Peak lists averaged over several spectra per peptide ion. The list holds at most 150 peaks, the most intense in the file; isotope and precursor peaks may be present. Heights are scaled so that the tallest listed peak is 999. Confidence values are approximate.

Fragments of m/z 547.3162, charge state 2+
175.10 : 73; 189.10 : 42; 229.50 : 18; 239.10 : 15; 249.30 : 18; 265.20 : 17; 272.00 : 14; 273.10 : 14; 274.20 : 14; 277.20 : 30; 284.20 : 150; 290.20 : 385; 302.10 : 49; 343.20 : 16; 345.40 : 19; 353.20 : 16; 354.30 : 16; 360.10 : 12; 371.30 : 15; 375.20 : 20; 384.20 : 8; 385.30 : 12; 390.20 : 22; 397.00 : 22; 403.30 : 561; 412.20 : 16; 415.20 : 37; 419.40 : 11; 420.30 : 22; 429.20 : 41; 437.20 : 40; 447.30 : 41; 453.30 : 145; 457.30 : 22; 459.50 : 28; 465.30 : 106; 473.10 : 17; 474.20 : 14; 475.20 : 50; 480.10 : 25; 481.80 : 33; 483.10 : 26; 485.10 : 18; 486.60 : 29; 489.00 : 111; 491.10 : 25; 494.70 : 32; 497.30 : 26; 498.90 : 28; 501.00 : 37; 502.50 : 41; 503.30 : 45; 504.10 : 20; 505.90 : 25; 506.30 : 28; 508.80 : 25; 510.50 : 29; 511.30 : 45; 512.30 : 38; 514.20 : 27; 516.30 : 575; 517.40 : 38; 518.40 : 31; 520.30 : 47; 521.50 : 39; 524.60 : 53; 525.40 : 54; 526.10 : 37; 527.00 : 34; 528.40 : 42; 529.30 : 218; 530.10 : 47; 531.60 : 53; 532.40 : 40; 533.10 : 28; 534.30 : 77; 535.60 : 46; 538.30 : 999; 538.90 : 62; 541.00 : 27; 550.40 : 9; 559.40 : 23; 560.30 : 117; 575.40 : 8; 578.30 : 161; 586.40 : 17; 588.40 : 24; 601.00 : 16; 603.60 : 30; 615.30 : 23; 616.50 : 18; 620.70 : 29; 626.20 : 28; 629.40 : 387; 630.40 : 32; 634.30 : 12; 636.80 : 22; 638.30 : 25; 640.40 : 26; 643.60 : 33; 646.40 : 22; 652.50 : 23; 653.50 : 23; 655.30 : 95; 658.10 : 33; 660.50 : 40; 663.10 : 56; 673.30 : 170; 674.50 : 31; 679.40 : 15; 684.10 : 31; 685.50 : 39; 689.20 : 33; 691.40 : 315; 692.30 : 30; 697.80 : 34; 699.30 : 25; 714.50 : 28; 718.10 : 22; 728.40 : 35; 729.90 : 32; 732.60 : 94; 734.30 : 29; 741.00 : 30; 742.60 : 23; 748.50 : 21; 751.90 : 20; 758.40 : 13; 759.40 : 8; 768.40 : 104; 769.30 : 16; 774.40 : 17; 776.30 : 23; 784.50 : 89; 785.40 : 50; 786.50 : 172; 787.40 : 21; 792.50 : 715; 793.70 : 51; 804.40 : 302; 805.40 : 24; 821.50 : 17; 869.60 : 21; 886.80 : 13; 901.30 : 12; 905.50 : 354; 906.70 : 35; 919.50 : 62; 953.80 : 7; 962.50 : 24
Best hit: STIYLLLDR (99%)
Modifications: none
Chemical formula: C50H84N12O15
Calculated monoisotopic mass: 1092.6179 Da
Share of listed intensity explained: 60%
Stretches of unproven order: S1-T2
Marked peaks: 175.10 y(1), 290.20 y(2), 403.30 y(3), 516.30 y(4), 629.40 y(5), 792.50 y(6), 905.50 y(7), 453.30 y(7)^2, 189.10 b(2), 302.10 b(3), 465.30 b(4), 578.30 b(5), 691.40 b(6), 804.40 b(7), 919.50 b(8), 284.20 b(3)-H2O, 560.30 b(5)-H2O, 673.30 b(6)-H2O, 786.50 b(7)-H2O, 538.30 parent-H2O^2, 517.40 y(4) isotope, 630.40 y(5) isotope, 692.30 b(6) isotope, 787.40 b(7)-H2O isotope, 805.40 b(7) isotope

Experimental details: Species sampled: Schizosaccharomyces pombe. MS/MS fragmentation: CID. Low-resolution MS/MS; allow 0.5 m/z on fragment masses.